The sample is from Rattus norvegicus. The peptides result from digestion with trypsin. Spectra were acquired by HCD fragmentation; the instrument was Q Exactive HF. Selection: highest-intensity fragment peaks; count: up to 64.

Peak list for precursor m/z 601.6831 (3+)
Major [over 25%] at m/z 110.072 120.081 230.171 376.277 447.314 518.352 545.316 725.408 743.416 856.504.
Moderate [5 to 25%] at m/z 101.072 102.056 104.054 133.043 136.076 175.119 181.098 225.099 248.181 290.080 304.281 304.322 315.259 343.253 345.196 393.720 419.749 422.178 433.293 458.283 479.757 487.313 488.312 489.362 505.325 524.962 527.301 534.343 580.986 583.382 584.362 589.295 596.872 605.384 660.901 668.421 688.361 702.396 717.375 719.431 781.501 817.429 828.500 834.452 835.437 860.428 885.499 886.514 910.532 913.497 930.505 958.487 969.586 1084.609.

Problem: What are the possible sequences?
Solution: (tmt)-DLSPTLLDNSAAK(tmt), confident

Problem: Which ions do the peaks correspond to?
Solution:
  376.277 y1
  447.314 y2
  230.171 intact tag
  743.416 b5
  856.504 b6
  518.352 y3
  545.316 b3
  725.408 b5-H2O
  605.384 y4
  834.452 y6
  719.431 y5
  817.429 y6-NH3
  345.196 b1
  458.283 b2
  969.586 b7
  828.500 a6
  1084.609 b8
  702.396 y5-NH3
  527.301 b3-H2O
  930.505 y7-NH3